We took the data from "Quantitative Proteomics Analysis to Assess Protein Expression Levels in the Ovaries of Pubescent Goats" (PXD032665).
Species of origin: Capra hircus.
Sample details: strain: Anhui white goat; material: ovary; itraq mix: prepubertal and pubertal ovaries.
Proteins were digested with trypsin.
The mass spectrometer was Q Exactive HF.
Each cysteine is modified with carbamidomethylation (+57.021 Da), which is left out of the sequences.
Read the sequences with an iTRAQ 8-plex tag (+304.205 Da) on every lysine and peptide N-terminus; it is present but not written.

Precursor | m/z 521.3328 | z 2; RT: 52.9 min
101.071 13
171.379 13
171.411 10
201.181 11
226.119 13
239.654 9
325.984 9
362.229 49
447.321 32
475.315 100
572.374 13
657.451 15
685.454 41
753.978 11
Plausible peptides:
1) GLPLLQP | 45%
2) GIPLLQP | 45%
Neutral mass: 1040.651 Da
Fragment annotation for the leading candidate: 101.071 is Q immonium, 226.119 is y2-H2O, 362.229 is b1, 447.321 is a2, 475.315 is b2, 572.374 is b3, 685.454 is b4